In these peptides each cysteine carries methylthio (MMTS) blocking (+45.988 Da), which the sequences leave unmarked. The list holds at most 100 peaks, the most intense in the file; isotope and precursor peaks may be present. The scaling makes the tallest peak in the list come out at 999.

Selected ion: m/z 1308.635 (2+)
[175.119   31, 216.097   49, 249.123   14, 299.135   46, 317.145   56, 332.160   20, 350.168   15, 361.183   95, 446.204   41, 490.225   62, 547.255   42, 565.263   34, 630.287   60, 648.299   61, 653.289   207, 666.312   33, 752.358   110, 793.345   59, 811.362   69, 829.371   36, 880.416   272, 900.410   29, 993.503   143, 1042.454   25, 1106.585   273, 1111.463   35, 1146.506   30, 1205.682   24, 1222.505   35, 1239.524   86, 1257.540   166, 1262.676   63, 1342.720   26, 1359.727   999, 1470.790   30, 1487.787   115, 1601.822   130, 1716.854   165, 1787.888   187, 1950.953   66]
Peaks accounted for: 175.119 = y1, 216.097 = b2, 249.123 = internal-TF, 299.135 = b3-H2O, 317.145 = b3, 332.160 = internal-TFT-H2O, 350.168 = internal-TFT, 361.183 = y3, 446.204 = b4-H2O, 490.225 = y4, 547.255 = b5-H2O, 565.263 = b5, 648.299 = b6-H2O, 653.289 = y5, 666.312 = b6, 752.358 = y6, 811.362 = b7-H2O, 829.371 = b7, 880.416 = y7, 900.410 = b8, 993.503 = y8, 1106.585 = y9, 1111.463 = b10-H2O, 1239.524 = b11-H2O, 1257.540 = b11, 1262.676 = y11, 1359.727 = y12, 1487.787 = y13, 1601.822 = y14, 1716.854 = y15, 1787.888 = y16, 1950.953 = y17
Peptide candidates:
1. SQTFTTYADNQPGVLIQVYEGER 0.99
Mods: none
Calculated monoisotopic mass: 2615.2504 Da
Bonds covered: 18 of 22
Order not fixed by the main ion series: S1-Q2, F4-T5, G13-V14, G21-E22

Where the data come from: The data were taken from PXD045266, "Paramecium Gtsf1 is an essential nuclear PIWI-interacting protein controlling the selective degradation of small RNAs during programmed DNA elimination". organism=Paramecium triaurelia. Experimental condition: strain: 51; material: whole cells; time: about 1.5 h before onset of autogamy; extract: anti-FLAG immunoprecipitation. Digestion: trypsin. What were the spectra measured on? LTQ Orbitrap Elite.